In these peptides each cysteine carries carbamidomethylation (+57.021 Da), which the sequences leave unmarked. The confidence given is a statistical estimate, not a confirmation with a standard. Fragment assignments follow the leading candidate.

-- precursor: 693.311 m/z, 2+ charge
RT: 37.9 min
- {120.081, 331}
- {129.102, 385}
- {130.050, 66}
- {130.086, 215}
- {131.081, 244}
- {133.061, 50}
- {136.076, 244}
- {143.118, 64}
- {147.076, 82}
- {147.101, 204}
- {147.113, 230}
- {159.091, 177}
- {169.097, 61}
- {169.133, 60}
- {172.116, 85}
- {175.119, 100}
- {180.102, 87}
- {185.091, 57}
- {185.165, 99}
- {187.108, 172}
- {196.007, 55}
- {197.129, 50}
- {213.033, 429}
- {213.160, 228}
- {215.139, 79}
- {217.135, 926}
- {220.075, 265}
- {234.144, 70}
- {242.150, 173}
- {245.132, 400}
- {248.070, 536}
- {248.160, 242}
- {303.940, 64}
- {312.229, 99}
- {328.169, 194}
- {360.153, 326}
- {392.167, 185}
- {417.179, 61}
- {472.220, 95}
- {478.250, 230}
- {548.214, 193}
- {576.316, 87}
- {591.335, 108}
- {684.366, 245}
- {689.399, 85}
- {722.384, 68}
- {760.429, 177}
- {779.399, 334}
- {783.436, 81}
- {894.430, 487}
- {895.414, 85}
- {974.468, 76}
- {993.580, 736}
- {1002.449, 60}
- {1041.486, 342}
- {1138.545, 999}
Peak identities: 147.113 y1 | 248.160 y2 | 478.250 y4 | 591.335 y5 | 722.384 y6 | 779.399 y7 | 894.430 y8 | 1041.486 y9 | 1138.545 y10 | 248.070 b2 | 129.102 y1-H2O | 130.086 y1-NH3 | 220.075 a2 | 360.153 internal PFD | 417.179 internal PFDG | 548.214 internal PFDGM | 120.081 imm F
Top candidate: SCPFDGMITETK
How sure: 0.99
Close rivals: none
Modified residues: only the fixed ones
Bonds covered: 9 of 11
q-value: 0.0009
Precursor neutral mass: 1384.607 Da
Residues the ladder does not order: S1-C2, T9-E10

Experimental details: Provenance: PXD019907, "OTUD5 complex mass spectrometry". The sample material stems from Homo sapiens. Experimental condition: strain: Hep3B; material: nuclear extract; genotype: stable Flag-OTUD5 overexpression; treatment: bait: Flag-OTUD5; medium: DMEM with 10% FBS; extract: anti-Flag M2 immunoprecipitation. The sample was digested using trypsin. Instrument: Q Exactive HF (fragmentation by HCD).